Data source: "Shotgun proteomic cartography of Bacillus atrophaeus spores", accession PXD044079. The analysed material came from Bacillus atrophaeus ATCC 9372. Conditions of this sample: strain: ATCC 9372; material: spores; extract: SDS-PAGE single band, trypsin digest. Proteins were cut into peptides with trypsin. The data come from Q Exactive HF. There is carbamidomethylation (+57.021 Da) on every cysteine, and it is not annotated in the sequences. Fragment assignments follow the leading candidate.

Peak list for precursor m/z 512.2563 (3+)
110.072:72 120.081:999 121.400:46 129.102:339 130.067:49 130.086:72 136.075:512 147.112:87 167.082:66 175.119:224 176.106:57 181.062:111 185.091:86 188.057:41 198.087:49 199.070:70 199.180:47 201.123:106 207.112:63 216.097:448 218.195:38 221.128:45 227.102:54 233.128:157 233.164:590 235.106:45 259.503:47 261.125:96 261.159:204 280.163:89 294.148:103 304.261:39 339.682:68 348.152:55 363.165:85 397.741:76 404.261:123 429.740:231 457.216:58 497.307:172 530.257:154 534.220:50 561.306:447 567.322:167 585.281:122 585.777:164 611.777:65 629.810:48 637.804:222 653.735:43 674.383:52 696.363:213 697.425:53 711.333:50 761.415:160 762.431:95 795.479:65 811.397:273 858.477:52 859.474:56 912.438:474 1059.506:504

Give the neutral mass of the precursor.
It comes to 1533.747 Da, via (m/z − 1.00728) × 3.

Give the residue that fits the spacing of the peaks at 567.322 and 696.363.
The gap amounts to 129.041; the matching residue is glutamate (E) at residue mass 129.043.

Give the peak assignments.
175.119 -> y1 +R; 404.261 -> y3 +TK; 567.322 -> y4 +Y; 696.363 -> y5 +E; 811.397 -> y6 +D; 912.438 -> y7 +T; 1059.506 -> y8 +F; 530.257 -> y8(2+); 637.804 -> y10(2+) +SQ; 711.333 -> y11(2+) +F; 261.159 -> b2 +LF; 339.682 -> y5-H2O(2+); 585.281 -> y9-H2O(2+); 585.777 -> y9-NH3(2+); 233.164 -> a2; 198.087 -> internal SQ-H2O; 207.112 -> internal FS-CO; 216.097 -> internal SQ; 235.106 -> internal FS; 363.165 -> internal FSQ; 120.081 -> imm(F); 136.075 -> imm(Y)

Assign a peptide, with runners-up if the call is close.
  LFSQFTDEYTKR [confident, 99%]
Another precursor seems to contribute: YPSLPGIM[Oxidation]K/2 at m/z 511.27, with 147.112 -> y1; 294.148 -> y2; 348.152 -> b3; 561.306 -> y5; 674.383 -> y6; 761.415 -> y7; 858.477 -> y8